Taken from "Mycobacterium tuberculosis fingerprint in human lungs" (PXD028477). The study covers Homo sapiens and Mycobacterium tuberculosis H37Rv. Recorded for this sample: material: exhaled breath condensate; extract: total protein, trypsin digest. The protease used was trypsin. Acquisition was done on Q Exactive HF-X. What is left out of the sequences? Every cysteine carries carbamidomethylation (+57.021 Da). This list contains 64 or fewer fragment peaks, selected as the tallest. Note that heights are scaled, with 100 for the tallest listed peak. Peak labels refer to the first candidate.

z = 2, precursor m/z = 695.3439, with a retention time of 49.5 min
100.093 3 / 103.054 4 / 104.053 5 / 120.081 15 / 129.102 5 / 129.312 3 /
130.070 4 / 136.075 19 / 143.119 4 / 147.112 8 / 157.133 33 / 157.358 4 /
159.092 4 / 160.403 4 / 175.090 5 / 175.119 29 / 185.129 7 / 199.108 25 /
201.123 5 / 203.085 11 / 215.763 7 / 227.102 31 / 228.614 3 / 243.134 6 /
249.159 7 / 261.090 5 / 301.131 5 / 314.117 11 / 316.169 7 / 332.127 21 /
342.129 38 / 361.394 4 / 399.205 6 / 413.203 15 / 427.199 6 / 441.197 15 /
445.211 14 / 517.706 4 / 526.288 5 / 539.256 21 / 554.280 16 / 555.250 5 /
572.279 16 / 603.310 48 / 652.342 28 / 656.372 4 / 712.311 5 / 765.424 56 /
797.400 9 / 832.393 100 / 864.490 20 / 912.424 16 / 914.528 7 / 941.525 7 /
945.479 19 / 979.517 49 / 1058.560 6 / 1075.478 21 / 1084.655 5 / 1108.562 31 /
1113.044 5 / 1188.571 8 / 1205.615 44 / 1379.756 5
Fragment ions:
104.05	immonium M
136.08	immonium Y
175.12	y1
261.09	b2
314.12	b3-H2O
316.17	internal MAL
332.13	b3
427.20	b4-H2O
445.21	b4
555.25	y5-NH3
572.28	y5
832.39	y7
945.48	y8
1058.56	y9
Peptide call: EMALLPYPGQDR
Conf.: almost certain
Could also be: none close
Modified residues: none
Calculated monoisotopic mass: 1388.6758 Da
Mass error: -1.9 ppm
Source protein: Small ribosomal subunit protein bS18B (rpsR2, P9WH47)
Protein positions: 69-80
Organism: Mycobacterium tuberculosis
Order not shown by the fragments: E1-M2, P6-Y7, P8-D11